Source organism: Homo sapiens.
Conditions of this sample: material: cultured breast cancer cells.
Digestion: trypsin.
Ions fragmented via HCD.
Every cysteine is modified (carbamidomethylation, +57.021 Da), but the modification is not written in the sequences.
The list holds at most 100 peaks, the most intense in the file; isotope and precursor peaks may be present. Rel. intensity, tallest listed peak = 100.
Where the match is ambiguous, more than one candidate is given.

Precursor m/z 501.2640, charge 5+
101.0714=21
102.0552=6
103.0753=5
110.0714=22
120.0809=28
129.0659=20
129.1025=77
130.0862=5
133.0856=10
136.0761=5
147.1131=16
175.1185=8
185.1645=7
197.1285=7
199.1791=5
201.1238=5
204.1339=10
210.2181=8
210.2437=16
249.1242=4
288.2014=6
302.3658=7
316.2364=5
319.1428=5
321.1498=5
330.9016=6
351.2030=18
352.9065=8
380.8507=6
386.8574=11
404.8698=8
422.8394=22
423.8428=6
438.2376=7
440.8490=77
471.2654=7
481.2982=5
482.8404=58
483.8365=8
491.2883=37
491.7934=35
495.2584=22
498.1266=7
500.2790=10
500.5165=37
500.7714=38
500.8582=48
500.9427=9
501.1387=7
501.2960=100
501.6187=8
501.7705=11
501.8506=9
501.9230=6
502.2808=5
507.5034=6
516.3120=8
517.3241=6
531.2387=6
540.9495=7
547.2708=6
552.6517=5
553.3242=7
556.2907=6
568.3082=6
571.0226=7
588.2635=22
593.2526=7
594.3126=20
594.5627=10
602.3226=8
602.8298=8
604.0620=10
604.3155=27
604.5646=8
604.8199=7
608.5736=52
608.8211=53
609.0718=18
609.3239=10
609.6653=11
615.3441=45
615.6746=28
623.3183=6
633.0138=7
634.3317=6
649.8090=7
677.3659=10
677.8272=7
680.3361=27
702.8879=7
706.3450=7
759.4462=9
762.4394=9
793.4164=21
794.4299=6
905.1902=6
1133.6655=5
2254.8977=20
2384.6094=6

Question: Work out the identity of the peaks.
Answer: a2 (101.07); imm E (102.06); imm H (110.07); imm F (120.08); b2 (129.07); y1-H2O (129.10); y1-NH3 (130.09); y1 (147.11); y2 (204.13); b7-H2O²⁺ (321.15); y3 (351.20); y4 (438.24); y5 (495.26); y17³⁺ (615.34); y17³⁺+i (615.67); y6 (623.32); y19³⁺ (677.37); y7 (680.34); y8 (793.42); y11 (1133.67)

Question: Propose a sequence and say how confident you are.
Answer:
1. AGSEKADPSHFELLKVLGQGSFGK [98%]

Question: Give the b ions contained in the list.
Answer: b2.

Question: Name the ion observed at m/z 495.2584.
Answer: The ion at m/z 495.2584 is y5, corresponding to the last 5 residues (GSFGK), charge 1+.

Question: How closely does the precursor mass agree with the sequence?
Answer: Expected m/z 501.2656; deviation -3.1 ppm.

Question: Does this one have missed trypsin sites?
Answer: 2 skipped, after K5 and K15.